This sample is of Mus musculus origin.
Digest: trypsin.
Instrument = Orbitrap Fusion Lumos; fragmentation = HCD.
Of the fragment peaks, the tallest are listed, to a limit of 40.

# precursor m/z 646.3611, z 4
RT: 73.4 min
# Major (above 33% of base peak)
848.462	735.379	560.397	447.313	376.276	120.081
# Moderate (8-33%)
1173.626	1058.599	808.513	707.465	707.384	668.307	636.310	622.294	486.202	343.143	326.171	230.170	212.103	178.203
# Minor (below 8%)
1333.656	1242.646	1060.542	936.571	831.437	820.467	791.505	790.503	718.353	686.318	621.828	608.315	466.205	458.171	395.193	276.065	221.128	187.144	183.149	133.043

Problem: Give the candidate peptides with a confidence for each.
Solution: IGVDNHVLPLDC(+57.02)VTLQTFLAK(+229.16)
Conf.: 99%
Next best: nothing close

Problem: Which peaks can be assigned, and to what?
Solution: 120.081 = immonium F, 133.043 = immonium C(cam), 230.170 = whole tag, 276.065 = internal-DC(+57.02), 326.171 = internal-PLD, 376.276 = y1, 447.313 = y2, 466.205 = internal-VDNH, 486.202 = internal-PLDC(+57.02), 560.397 = y3, 608.315 = a6, 636.310 = b6, 686.318 = internal-PLDC(+57.02)VT, 707.384 = a7, 707.465 = y4, 718.353 = b7-NH3, 735.379 = b7, 790.503 = y5-H2O, 808.513 = y5, 820.467 = a8, 831.437 = b8-NH3, 848.462 = b8, 936.571 = y6, 1058.599 = b10, 1173.626 = b11, 1333.656 = b12

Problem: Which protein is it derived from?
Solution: Glycogen debranching enzyme (Agl, F8VPN4), residues 115 to 135.

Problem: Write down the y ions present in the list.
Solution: y1, y2, y3, y4, y5 and y6.

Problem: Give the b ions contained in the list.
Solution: b6, b7, b8, b10, b11 and b12.

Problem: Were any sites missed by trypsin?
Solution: No, none.